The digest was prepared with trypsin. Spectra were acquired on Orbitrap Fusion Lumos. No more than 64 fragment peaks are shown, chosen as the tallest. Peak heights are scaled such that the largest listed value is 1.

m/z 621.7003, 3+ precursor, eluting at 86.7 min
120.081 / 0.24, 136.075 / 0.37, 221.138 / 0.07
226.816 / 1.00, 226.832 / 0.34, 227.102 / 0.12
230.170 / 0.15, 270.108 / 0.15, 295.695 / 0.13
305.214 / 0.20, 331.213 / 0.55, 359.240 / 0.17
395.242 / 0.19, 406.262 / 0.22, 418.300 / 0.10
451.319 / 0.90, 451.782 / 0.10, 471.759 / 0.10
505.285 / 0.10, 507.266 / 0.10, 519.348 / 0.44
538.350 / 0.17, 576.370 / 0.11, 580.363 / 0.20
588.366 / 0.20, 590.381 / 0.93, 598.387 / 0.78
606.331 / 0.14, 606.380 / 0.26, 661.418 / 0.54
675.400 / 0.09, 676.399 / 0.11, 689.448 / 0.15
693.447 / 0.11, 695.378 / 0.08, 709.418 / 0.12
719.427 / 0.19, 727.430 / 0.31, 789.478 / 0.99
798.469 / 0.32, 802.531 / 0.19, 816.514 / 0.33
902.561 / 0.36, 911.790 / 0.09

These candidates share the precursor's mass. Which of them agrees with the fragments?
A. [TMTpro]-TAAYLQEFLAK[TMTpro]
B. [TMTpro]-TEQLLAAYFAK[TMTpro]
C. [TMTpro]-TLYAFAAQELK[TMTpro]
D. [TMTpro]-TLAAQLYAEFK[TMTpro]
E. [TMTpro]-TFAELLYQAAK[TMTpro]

D: [TMTpro]-TLAAQLYAEFK[TMTpro]. Matched b and y fragment ions: 2 for A, 2 for B, 4 for C, 10 for D and 2 for E.

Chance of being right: 99%
Peak assignments:
F immonium	120.081
Y immonium	136.075
intact tag	305.214
b1	406.262
y1	451.319
b2	519.348
b3	590.381
y2	598.387
b4	661.418
y3-18	709.418
y3	727.430
b5	789.478
y4	798.469
b6	902.561